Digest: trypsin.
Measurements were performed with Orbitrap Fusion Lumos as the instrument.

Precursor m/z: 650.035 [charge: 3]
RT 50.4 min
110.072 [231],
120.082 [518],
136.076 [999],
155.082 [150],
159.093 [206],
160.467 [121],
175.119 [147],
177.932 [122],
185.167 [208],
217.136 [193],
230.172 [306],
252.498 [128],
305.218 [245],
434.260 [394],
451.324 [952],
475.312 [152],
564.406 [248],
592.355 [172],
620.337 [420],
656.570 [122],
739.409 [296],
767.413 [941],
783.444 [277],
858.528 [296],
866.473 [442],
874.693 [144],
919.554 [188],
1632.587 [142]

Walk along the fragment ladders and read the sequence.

The precursor's neutral mass is 1947.083 Da, given m/z 650.035 and charge 3+.

The y ladder begins at 19.018 (water plus a proton) and is read from the C-terminus:
y1 451.324: +432.306 = K(+304.21)
y2 564.406: +113.082 = L/I
y? 919.554: +355.148 = unidentified residues
What remains between the final y ion and the whole peptide (MH+)? 1028.54 = unidentified residues

b ladder (N-terminus first), start = proton (1.007):
b1 434.260: +433.253 = E with the terminal +304.21
b2 620.337: +186.077 = W
b3 767.413: +147.076 = F
b4 866.473: +99.060 = V

Joining the ladders at b 866.473 and y 919.554: 163.07 = Y

Combined: [TMTpro]-EWFVY{355.148}LK[TMTpro]. These steps give only the mass of each gap. L = Leu or Ile.

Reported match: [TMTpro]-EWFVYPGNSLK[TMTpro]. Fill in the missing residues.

355.148: PGNS, 355.149 by calculation
The whole peptide comes to 1947.075 Da, against 1947.083 measured.

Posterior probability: 0.99
Interpreted peaks: [(120.082, "immonium F"), (136.076, "immonium Y"), (155.082, "internal-PG"), (159.093, "immonium W"), (305.218, "tag ion"), (434.260, "b1"), (451.324, "y1"), (564.406, "y2"), (620.337, "b2"), (739.409, "a3"), (767.413, "b3"), (866.473, "b4"), (919.554, "y6")]